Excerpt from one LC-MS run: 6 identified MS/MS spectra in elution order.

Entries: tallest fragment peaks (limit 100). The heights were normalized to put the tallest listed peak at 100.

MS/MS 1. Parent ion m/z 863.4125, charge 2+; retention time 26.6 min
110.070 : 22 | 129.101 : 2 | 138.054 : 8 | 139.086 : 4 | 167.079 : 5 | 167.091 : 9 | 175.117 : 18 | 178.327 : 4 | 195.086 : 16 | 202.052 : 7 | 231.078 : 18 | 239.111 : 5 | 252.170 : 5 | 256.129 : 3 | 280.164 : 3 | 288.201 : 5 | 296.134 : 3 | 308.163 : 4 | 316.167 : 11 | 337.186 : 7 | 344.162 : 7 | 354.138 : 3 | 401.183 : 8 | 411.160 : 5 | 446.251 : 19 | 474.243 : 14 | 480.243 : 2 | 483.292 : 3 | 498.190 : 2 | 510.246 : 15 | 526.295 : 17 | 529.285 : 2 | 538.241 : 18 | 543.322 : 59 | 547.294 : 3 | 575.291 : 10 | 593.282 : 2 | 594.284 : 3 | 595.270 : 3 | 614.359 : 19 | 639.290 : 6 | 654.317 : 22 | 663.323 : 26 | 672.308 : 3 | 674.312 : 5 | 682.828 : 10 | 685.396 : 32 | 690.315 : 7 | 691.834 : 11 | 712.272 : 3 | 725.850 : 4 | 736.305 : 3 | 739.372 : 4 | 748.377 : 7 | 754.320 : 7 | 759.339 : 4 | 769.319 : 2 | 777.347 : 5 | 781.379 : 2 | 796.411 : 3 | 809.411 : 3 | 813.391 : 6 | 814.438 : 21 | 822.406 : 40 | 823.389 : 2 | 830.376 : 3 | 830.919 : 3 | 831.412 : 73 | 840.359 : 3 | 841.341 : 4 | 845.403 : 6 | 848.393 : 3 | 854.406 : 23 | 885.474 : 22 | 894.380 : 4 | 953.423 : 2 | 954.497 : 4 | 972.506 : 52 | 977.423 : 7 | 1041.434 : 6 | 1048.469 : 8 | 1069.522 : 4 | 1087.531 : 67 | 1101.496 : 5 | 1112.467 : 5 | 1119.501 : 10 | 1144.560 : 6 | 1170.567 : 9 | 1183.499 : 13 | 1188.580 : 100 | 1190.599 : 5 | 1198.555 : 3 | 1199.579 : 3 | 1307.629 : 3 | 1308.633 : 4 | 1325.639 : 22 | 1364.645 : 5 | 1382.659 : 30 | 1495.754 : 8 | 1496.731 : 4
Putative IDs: {"(fo)-AMIGHTDSAEAAPGTIR": "strong, 85%"}
Mods: formylation on the N-terminus
Error: -2.7 ppm
Intensity explained: 70%
Cleavages seen: 13 of 16
Taxon: Homo sapiens
What each peak is: 1188.580: y12, 1087.531: y11, 543.322: y5, 972.506: y10, 685.396: y7, 1382.659: y14, 663.323: y13(2+), 854.406: prec-18(2+), 885.474: y9, 110.070: imm(H), 654.317: y13-18(2+), 1325.639: y13, 814.438: y8, 614.359: y6, 175.117: y1, 538.241: b5, 231.078: b2, 526.295: y5-17, 195.086: internal GH, 510.246: a5, 1183.499: b12, 316.167: a3, 691.834: y14(2+), 682.828: y14-18(2+), 167.091: internal GH-28, 1170.567: y12-18, 401.183: b4, 1495.754: y15, 748.377: y15(2+), 754.320: b7, 344.162: b3, 1041.434: b10, 639.290: b6, 1112.467: b11, 1364.645: y14-18, 411.160: internal GHTD, 239.111: internal HT, 288.201: y2, 954.497: y10-18, 1069.522: y11-18, 1308.633: y13-18 isotope, 841.341: b8, 739.372: y15-18(2+), 894.380: b9-18, 296.134: internal GHT, 1307.629: y13-18, 736.305: b7-18, 354.138: internal HTD, 256.129: internal PGT

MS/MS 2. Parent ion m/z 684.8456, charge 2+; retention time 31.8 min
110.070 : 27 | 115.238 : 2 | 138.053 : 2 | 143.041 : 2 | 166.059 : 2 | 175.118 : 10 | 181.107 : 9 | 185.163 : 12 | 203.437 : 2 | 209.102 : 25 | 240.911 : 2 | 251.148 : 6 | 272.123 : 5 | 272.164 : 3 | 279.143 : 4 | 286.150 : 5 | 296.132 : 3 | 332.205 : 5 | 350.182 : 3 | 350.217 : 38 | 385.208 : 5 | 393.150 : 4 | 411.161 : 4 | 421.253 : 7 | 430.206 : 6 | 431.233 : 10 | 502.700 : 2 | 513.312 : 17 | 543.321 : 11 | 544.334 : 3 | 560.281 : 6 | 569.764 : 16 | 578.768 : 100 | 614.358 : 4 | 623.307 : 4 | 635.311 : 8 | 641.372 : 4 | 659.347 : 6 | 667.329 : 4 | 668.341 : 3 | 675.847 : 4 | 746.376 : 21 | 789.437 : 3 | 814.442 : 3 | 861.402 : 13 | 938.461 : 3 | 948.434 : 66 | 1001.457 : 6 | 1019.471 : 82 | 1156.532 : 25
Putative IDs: {"VIHASDSVEGAQR": "very strong, 99%"}
Mods: none
Error: -2.0 ppm
Intensity explained: 84%
Cleavages seen: 10 of 12
Taxon: Homo sapiens
Termini: one end was not made by the enzyme
What each peak is: 578.768: y11(2+), 1019.471: y10, 948.434: y9, 350.217: b3, 110.070: imm(H), 209.102: internal HA, 1156.532: y11, 746.376: y7, 569.764: y11-18(2+), 861.402: y8, 185.163: a2, 175.118: y1, 431.233: y4, 181.107: internal HA-28, 635.311: y12(2+), 421.253: b4, 560.281: y5, 251.148: internal IH, 659.347: y6, 1001.457: y10-18, 332.205: b3-18, 286.150: y2-17, 675.847: prec-18(2+), 623.307: b6, 411.161: internal HASD, 938.461: b9, 296.132: internal HAS

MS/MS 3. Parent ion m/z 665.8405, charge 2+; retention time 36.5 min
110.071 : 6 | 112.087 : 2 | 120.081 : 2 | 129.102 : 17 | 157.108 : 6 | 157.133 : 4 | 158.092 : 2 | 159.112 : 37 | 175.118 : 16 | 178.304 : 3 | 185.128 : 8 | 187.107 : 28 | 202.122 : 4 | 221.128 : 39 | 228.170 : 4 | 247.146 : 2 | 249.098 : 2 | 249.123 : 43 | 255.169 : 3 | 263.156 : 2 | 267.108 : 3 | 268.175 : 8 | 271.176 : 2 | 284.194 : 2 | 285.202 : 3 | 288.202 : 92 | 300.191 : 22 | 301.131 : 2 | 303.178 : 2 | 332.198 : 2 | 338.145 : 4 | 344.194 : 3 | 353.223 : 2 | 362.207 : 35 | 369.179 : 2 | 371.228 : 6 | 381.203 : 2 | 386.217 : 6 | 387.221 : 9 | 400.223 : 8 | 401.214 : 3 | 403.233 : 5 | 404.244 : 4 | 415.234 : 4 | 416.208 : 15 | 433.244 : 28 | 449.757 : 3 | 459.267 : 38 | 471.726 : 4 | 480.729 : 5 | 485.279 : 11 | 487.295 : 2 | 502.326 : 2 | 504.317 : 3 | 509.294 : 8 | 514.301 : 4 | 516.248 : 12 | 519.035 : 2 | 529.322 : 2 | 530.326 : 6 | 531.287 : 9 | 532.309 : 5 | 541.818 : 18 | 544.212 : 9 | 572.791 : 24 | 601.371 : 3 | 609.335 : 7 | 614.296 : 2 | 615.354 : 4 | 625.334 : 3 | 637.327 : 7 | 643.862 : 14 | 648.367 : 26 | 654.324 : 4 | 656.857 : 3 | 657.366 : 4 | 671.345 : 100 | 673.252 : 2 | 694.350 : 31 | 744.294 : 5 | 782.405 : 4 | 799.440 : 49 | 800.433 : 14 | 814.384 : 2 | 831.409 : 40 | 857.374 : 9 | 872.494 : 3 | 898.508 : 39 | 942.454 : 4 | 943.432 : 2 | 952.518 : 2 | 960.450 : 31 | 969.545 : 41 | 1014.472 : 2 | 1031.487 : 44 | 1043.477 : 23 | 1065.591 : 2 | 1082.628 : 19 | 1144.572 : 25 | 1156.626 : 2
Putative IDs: {"SVLAEHYQDLR": "very strong, 99%"}
Mods: none
Error: -1.0 ppm
Intensity explained: 44%
Cleavages seen: 9 of 10
Taxon: Homo sapiens
Termini: one end was not made by the enzyme
What each peak is: 288.202: y2, 1031.487: y8, 831.409: y6, 159.112: a2, 960.450: y7, 694.350: y5, 187.107: b2, 1144.572: y9, 572.791: y9(2+), 1043.477: b9, 300.191: b3, 175.118: y1, 416.208: y6(2+), 516.248: y8(2+), 544.212: internal HYQD, 531.287: y4, 185.128: internal LA, 637.327: b6, 609.335: a6, 157.108: y1-18, 110.071: imm(H), 371.228: b4, 403.233: y3, 480.729: y7(2+), 338.145: internal AEH, 471.726: y7-18(2+), 157.133: internal LA-28, 267.108: internal EH, 284.194: internal VLA, 943.432: y7-17, 249.098: internal EH-18, 271.176: y2-17, 158.092: y1-17, 814.384: y6-17, 112.087: imm(R-17), 301.131: internal HY

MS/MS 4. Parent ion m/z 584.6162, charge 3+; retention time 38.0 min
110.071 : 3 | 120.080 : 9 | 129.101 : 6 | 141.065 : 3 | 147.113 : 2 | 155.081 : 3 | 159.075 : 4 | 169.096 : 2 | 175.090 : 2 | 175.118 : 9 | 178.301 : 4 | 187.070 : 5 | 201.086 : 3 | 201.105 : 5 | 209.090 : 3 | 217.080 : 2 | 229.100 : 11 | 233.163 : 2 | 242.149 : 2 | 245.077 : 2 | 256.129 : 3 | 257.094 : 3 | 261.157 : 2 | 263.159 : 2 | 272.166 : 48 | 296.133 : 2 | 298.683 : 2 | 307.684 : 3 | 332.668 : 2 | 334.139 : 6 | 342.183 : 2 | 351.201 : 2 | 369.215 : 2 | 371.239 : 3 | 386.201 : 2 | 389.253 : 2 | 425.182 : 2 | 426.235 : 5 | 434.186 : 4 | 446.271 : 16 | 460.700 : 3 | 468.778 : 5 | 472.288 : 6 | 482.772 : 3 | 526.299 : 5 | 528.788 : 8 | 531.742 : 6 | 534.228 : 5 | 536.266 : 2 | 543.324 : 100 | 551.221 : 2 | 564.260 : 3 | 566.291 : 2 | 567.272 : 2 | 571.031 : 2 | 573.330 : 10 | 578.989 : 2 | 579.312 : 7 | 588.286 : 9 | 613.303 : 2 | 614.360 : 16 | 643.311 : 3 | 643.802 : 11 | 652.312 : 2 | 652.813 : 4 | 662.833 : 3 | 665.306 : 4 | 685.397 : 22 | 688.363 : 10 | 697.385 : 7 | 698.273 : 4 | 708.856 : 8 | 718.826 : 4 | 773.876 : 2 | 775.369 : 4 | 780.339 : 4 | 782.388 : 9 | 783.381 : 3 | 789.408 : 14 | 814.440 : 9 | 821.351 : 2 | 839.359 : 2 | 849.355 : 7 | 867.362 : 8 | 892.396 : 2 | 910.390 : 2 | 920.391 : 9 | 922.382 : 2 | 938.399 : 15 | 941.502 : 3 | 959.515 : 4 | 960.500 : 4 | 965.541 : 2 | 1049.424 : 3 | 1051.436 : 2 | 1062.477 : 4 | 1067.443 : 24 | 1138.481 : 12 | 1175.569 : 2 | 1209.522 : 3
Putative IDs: {"GEFLQLGSKENENER at M+2": "strong, 90%"}
Mods: none
Intensity explained: 16%
Cleavages seen: 6 of 14
Taxon: Homo sapiens
What each peak is: 643.802: y11-17(2+), 688.363: b6, 588.286: y10(2+), 175.118: y1, 782.388: y13(2+), 120.080: imm(F), 708.856: y12(2+), 531.742: y9(2+), 334.139: b3, 187.070: b2, 159.075: a2, 652.813: y11(2+) isotope, 1062.477: y9, 643.311: y11-18(2+), 652.312: y11(2+), 773.876: y13-17(2+), 1175.569: y10

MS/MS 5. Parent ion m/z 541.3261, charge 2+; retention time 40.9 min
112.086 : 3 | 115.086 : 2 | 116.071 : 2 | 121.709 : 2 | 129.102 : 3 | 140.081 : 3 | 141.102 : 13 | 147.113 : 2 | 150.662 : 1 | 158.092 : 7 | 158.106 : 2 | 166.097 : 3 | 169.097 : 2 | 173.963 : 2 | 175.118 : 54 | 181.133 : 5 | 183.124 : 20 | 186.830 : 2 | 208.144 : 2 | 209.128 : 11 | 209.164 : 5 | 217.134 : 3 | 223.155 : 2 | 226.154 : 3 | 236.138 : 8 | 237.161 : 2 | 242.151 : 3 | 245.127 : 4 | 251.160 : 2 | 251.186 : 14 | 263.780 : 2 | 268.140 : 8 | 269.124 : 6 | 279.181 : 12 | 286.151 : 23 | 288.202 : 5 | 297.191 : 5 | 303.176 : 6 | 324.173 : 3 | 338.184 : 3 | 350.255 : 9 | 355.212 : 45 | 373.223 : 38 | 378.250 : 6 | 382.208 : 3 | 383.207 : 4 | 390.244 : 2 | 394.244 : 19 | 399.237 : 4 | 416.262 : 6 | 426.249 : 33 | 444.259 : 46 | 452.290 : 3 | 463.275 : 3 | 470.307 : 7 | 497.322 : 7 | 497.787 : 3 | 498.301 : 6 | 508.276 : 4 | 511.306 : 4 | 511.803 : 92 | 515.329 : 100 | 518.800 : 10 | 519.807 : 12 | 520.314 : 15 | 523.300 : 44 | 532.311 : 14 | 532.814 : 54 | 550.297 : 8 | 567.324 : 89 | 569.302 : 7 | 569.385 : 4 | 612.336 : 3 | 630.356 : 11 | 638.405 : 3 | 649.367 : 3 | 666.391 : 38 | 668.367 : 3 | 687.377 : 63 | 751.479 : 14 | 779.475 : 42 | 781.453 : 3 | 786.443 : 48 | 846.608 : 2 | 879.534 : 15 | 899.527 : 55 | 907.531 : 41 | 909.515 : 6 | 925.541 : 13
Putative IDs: {"(+26)-RLVGDVIQR": "strong, 90%"}
Mods: an acetaldehyde adduct on the N-terminus
Error: -2.5 ppm
Intensity explained: 55%
Cleavages seen: 8 of 8
Taxon: Homo sapiens
What each peak is: 515.329: y4, 567.324: b5, 687.377: y6, 899.527: y8, 532.814: prec-17(2+), 175.118: y1, 786.443: y7, 779.475: b7, 907.531: b8, 666.391: b6, 286.151: y2-17, 183.124: b1, 879.534: a8, 751.479: a7, 279.181: b2-17, 630.356: y5, 550.297: b5-17, 158.092: y1-17, 416.262: y3, 498.301: y4-17, 303.176: y2, 378.250: b3-17, 399.237: y3-17, 649.367: b6-17, 112.086: imm(R-17), 242.151: internal IQ, 390.244: b7(2+)

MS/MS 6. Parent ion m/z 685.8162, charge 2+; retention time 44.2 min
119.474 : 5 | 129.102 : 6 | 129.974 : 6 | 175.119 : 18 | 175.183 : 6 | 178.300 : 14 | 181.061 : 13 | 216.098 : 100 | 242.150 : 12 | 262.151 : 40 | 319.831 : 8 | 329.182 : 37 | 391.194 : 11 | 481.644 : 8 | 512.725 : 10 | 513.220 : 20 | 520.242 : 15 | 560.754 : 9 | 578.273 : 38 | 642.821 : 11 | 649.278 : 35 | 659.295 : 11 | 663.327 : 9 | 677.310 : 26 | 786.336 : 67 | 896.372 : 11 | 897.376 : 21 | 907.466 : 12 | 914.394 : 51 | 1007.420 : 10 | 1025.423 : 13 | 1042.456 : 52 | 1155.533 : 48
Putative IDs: {"SQLQQHEEESR": "very strong, 99%"}
Mods: none
Error: -3.2 ppm
Intensity explained: 79%
Cleavages seen: 8 of 10
Taxon: Homo sapiens
Termini: one end was not made by the enzyme
What each peak is: 216.098: b2, 786.336: y6, 1042.456: y8, 914.394: y7, 1155.533: y9, 262.151: y2, 578.273: y9(2+), 329.182: b3, 649.278: y5, 677.310: prec-17(2+), 897.376: y7-17, 513.220: y8-17(2+), 175.119: y1, 1025.423: y8-17, 242.150: internal QL, 391.194: y3, 512.725: y8-18(2+)

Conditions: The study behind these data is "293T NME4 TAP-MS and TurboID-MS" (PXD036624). Organism(s): Homo sapiens. Experimental condition: strain: HEK293T; material: cells; treatment: bait: NME4. The digesting enzyme was trypsin. Acquired on Q Exactive HF with HCD.